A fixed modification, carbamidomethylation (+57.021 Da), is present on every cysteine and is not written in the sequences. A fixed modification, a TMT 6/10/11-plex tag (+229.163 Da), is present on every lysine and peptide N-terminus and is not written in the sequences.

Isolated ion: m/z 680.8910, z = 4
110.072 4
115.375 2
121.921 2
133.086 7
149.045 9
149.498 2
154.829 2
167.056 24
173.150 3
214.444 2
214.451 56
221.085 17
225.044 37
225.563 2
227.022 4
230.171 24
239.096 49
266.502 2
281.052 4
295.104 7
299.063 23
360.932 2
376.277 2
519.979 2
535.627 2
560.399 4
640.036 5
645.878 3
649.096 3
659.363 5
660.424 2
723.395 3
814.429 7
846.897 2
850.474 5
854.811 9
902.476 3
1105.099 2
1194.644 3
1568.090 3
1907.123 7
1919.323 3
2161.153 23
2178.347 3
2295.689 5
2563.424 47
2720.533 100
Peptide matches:
1. QAQAADKMKEQEDLAK: low
Neutral mass: 2719.535 Da
Ion assignments: 2720.53 -> precursor, 230.17 -> tag ion, 2161.15 -> b13, 1907.12 -> y10, 814.43 -> b6, 560.40 -> y3, 376.28 -> y1

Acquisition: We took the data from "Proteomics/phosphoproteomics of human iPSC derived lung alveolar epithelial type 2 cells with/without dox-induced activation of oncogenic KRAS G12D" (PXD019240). Material from Homo sapiens was analysed. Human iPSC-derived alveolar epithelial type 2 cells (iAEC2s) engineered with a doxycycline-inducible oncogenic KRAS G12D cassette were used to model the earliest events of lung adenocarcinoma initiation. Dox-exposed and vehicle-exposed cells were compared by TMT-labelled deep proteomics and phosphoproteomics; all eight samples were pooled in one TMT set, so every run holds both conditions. Experimental condition: strain: iPSC line with NKX2-1 GFP and SFTPC tdTomato reporters; material: iPSC-derived alveolar epithelial type 2 cells; genotype: doxycycline-inducible KRAS G12D in AAVS1; extract: whole proteome; tmt mix: doxycycline vs vehicle. Enzyme used for proteolysis: trypsin. What were the spectra measured on? Q Exactive HF-X. These are deconvoluted peaks, so an ion of higher charge, the precursor included, can appear at its 1+ m/z.